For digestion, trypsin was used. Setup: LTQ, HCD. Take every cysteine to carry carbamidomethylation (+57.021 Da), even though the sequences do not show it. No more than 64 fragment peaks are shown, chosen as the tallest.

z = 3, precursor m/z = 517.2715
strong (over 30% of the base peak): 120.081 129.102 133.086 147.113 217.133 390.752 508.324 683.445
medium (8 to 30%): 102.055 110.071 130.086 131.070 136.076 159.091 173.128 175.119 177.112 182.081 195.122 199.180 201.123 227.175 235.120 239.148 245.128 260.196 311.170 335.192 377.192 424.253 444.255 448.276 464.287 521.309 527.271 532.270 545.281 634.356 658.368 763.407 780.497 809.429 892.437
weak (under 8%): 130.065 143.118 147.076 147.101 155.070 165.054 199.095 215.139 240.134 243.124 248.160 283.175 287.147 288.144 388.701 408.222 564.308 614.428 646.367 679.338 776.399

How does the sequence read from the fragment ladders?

At charge 3+, a precursor m/z of 517.2715 gives a neutral mass of 1548.793 Da.

The y ladder begins at 19.018 (water plus a proton) and is read from the C-terminus:
y1 147.113: +128.095 = K
y2 248.160: +101.047 = T
y3 335.192: +87.032 = S
y4 448.276: +113.084 = L/I
y5 634.356: +186.080 = W
y6 763.407: +129.051 = E
y7 892.437: +129.030 = E
Difference between MH+ and the last y ion: 657.36 = a gap (residues unknown)

b series from the N-terminal end, starting value H+ (1.007):
b2 235.120: +234.113 = possibly A + Y, or F + S, or H + P (order not shown)
b4 377.192: +142.072 = perhaps A + A
b6 545.281: +168.089 = possibly A + P (order not shown)
b7 658.368: +113.087 = L/I

Together the steps give <gap 234.113><gap 142.072><gap 168.089>LEEWLSTK, with each open stretch written as its mass. L is written for L/I.

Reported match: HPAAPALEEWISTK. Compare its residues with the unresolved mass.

HP accounts for the 234.113 gap (calc. 234.112).
AA accounts for the 142.072 gap (calc. 142.074).
PA accounts for the 168.089 gap (calc. 168.090).
The whole peptide comes to 1548.794 Da, against 1548.793 measured.

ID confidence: 99%
Peak assignments: 102.055 [Imm-E], 110.071 [Imm-H], 129.102 [y1-H2O], 130.086 [y1-NH3], 147.113 [y1], 159.091 [y3-H2O 2+], 235.120 [b2], 240.134 [int(PAA)], 248.160 [y2], 288.144 [b3-H2O], 311.170 [int(AAPA)], 335.192 [y3], 377.192 [b4], 408.222 [int(PAAPA)], 448.276 [y4], 521.309 [int(PAAPAL)], 527.271 [b6-H2O], 545.281 [b6], 634.356 [y5], 658.368 [b7], 763.407 [y6], 892.437 [y7]